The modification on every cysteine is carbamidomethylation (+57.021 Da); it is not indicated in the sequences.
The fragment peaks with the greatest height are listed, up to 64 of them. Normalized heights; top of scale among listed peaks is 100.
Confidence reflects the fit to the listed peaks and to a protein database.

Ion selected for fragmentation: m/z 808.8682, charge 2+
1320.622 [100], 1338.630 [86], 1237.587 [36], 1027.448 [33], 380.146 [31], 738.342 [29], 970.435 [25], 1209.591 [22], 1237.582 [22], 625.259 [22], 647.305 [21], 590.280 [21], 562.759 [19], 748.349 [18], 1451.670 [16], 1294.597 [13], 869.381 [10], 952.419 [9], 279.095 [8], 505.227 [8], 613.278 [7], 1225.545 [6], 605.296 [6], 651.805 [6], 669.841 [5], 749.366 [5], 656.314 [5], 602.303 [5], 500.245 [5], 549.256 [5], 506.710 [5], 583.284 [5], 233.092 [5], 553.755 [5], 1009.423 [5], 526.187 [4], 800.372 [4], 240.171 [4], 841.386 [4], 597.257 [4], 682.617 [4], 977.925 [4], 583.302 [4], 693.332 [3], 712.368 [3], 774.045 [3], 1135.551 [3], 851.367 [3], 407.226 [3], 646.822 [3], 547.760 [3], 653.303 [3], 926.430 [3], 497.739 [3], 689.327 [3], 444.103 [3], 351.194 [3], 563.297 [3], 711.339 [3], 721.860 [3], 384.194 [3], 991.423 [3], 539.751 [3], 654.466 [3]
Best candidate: ESDGHVIMTGPITME - 0.99
Modified residues: none
Formula: C67H109N17O25S2
Theoretical neutral mass: 1615.7222 Da
Mass error: -0.2 ppm
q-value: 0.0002
Protein: Diaminopimelate epimerase (dapF, B8GVW2)
Location: 263-277
Cleavage: one end was not made by the enzyme
Residues the ladder does not order: E1-H5, M14-E15
Peak identities: 1320.62 [b13-18]; 1338.63 [b13]; 1237.59 [b12]; 1027.45 [b10]; 380.15 [y3]; 738.34 [b7]; 970.44 [b9]; 1209.59 [a12]; 625.26 [b6]; 647.31 [y6]; 590.28 [y5]; 562.76 [b11(2+)]; 748.35 [y7]; 1451.67 [b14-18]; 869.38 [b8]; 952.42 [b9-18]; 505.23 [b10-18(2+)]; 553.76 [b11-18(2+)]; 1009.42 [b10-18]; 526.19 [b5]; 841.39 [a8]; 597.26 [a6]; 851.37 [b8-18]

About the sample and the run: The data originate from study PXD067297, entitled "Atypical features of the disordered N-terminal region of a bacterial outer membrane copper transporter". The sample is from Caulobacter vibrioides NA1000. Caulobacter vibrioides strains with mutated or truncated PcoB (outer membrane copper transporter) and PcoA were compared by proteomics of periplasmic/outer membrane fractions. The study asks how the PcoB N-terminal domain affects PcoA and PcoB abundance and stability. Experimental condition: strain: NA1000; medium: PYE. The peptides come from proteins digested with trypsin. Spectra from timsTOF Pro.